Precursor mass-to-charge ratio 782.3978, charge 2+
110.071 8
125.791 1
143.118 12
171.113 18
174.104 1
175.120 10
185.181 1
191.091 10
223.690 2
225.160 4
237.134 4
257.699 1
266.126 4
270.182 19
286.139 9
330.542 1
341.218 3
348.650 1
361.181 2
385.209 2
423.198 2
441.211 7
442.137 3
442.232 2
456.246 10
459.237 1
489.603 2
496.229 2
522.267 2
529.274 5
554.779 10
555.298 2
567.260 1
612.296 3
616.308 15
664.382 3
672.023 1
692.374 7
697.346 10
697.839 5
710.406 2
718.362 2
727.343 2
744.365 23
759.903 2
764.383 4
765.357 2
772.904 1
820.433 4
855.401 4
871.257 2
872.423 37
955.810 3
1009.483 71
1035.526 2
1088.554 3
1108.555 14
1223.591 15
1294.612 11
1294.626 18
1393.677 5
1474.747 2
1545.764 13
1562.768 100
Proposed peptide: GIVADVHQQSAPGER
Certainty: 0.99
Other contenders: nothing close
PTMs: none
Calculated monoisotopic mass: 1562.7801 Da
Precursor mass error: +0.6 ppm
Share of listed intensity explained: 62%
Cleavages seen: 11 of 14
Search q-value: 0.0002
Protein's organism: Streptomyces rimosus
Observed mass: 1562.781 Da
Assigned peaks:
110.071 → immonium H
143.118 → a2
171.113 → b2
175.120 → y1
237.134 → internal VH
266.126 → internal HQ
270.182 → b3
286.139 → internal VAD
341.218 → b4
361.181 → y3
385.209 → internal VADV
423.198 → internal ADVH
441.211 → y4-NH3
456.246 → b5
529.274 → y5
554.779 → y10++
612.296 → y11++
616.308 → y6
664.382 → a7
692.374 → b7
697.346 → y13++
727.343 → y7-NH3
744.365 → y7
820.433 → b8
855.401 → y8-NH3
872.423 → y8
1009.483 → y9
1035.526 → b10
1088.554 → b11-H2O
1108.555 → y10
1294.612 → y12
1393.677 → y13

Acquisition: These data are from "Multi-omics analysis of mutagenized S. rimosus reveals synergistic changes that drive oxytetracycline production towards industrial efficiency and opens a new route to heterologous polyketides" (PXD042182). The sample analysed here came from Streptomyces rimosus subsp. rimosus. Sample details: material: cells. Proteolysis: trypsin. The spectra were recorded on Q Exactive HF. Fragments with a clear isotope pattern were recalculated as singly charged ions.